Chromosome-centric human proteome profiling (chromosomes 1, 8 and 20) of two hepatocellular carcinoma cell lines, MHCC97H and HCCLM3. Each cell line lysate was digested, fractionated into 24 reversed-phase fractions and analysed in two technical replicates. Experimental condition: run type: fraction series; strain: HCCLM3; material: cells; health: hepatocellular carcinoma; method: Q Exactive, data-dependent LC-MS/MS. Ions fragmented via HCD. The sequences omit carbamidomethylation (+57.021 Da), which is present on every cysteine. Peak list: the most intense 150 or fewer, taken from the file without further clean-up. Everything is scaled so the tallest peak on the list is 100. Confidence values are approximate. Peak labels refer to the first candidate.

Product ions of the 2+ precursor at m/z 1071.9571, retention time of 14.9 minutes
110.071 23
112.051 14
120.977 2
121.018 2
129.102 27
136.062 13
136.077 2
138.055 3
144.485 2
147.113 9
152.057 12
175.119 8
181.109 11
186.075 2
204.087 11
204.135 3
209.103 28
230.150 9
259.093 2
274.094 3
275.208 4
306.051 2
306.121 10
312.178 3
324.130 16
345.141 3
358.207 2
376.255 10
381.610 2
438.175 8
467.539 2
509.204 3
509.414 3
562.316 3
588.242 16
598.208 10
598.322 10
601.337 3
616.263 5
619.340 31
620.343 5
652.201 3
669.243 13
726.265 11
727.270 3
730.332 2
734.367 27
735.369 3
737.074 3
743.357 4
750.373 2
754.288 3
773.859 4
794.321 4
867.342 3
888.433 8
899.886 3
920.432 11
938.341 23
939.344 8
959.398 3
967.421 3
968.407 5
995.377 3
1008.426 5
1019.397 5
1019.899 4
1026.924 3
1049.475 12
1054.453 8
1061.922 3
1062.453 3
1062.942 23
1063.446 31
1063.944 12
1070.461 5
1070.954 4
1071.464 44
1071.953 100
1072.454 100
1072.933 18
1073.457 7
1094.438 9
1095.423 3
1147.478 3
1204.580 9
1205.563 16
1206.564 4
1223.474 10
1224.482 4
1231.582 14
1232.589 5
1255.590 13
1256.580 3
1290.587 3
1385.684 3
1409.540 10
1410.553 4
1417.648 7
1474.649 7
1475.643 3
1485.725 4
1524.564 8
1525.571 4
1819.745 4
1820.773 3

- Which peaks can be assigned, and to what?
  147.113 = y(1); 275.208 = y(2); 376.255 = y(3); 562.316 = y(5); 619.340 = y(6); 734.367 = y(7); 920.432 = y(9); 1049.475 = y(10); 1205.563 = y(12); 1417.648 = y(14); 209.103 = b(2); 324.130 = b(3); 438.175 = b(4); 598.208 = b(5); 669.243 = b(6); 726.265 = b(7); 938.341 = b(9); 1094.438 = b(11); 1223.474 = b(12); 1409.540 = b(14); 1524.564 = b(15); 129.102 = y(1)-H2O; 959.398 = y(19)-NH3 2+; 306.121 = b(3)-H2O; 181.109 = a(2); 1062.942 = precursor-H2O 2+; 1071.953 = precursor 2+; 230.150 = internal-TK; 345.141 = internal-GGET; 110.071 = imm H; 620.343 = y(6) M+1; 727.270 = b(7) M+1; 735.369 = y(7) M+1; 939.344 = b(9) M+1; 1063.446 = precursor-H2O 2+ M+1; 1063.944 = precursor-H2O 2+ M+2; 1072.454 = precursor 2+ M+1; 1206.564 = y(12) M+1; 1224.482 = b(12) M+1; 1410.553 = b(14) M+1; 1525.571 = b(15) M+1

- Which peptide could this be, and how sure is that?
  {"HADNCAGPDGVEGEN(deam)GGETKK": 0.99}

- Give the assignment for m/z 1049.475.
  You are looking at y(10) at m/z 1049.475, which corresponds to the last 10 residues (EGENGGETKK), charge 1+.